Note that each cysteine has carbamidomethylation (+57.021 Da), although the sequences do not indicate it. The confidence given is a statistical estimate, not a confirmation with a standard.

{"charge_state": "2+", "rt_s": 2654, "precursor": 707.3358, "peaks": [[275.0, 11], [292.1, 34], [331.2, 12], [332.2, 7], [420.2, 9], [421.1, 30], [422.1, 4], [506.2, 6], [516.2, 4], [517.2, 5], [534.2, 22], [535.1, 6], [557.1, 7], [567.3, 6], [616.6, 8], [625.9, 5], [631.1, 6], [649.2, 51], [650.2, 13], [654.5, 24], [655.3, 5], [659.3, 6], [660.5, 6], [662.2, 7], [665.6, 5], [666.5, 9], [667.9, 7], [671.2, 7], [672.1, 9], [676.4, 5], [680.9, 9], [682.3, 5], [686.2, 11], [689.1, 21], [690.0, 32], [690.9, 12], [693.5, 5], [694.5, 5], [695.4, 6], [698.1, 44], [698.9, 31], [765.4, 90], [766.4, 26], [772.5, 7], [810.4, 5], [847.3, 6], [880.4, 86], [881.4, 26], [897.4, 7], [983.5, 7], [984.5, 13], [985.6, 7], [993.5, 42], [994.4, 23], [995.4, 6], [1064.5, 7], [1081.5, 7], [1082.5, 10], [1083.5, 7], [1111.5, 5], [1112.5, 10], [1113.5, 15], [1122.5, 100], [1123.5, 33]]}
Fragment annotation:
275.0: b2-NH3+
292.1: b2+
420.2: y4+
421.1: b3+
422.1: b3+ M+1
506.2: a4+
516.2: b4-H2O+
517.2: b4-NH3+
534.2: b4+
535.1: b4+ M+1
567.3: y5+
625.9: y11++
649.2: b5+
650.2: b5+ M+1
698.1: p-H2O++
765.4: y7+
766.4: y7+ M+1
847.3: b7+
880.4: y8+
881.4: y8+ M+1
993.5: y9+
1064.5: b9-NH3+
1081.5: b9+
1122.5: y10+
1123.5: y10+ M+1
Match: YQEIDPTFSGTR (confident)
Mods: none
Calculated mass: 1412.6572 Da
Precursor error: -0.1 ppm
Share of listed intensity explained: 63%
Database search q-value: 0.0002
Measured neutral mass: 1412.657 Da
Order taken from the database: P6-T7, G10-R12

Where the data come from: Proteolysis was carried out with trypsin. The data were collected using CID fragmentation. Fragment m/z values are accurate only to about 0.5.